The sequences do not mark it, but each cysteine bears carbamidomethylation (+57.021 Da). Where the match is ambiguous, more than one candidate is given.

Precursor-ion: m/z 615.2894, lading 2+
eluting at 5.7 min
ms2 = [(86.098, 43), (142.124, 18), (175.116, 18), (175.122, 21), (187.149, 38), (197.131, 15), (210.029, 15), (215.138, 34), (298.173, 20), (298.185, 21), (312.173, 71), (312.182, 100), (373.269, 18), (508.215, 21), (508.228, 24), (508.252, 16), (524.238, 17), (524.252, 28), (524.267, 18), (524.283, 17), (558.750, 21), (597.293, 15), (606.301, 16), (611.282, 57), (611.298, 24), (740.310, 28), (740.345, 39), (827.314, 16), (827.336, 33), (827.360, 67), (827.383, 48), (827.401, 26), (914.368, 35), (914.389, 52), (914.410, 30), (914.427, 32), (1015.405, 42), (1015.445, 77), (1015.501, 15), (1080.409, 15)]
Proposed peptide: LTTSSESPDHR - almost certain
PTMs: none
Elemental formula: C49H80N16O21
Precursor error: -3.4 ppm
Intensity explained: 47%
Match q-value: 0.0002
Neutral mass: 1228.564 Da
Peak labels: {"312.182": "y2", "1015.445": "y9", "827.360": "y7", "611.282": "y5", "914.389": "y8", "86.098": "L/I immonium", "740.345": "y6", "215.138": "b2", "524.252": "y4", "508.228": "y9^2", "558.750": "y10^2", "298.173": "b3-H2O", "175.116": "y1", "197.131": "b2-H2O"}

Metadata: Sample from Streptomyces globisporus. Mycelium sonicated in ammonium bicarbonate, TCA/acetone precipitation, DTT reduction, iodoacetamide alkylation, trypsin/LysC digestion; microflow C18 LC (90 min gradient) on a TripleTOF 5600, positive ESI, data-dependent acquisition. The sample: material: mycelium; setting: rhizosphere isolate of wild medicinal plants; medium: ISP-4 broth; time: 3 days growth; extract: intracellular proteins, tryptic digest. Proteins were digested with trypsin. Data acquired on TripleTOF 5600.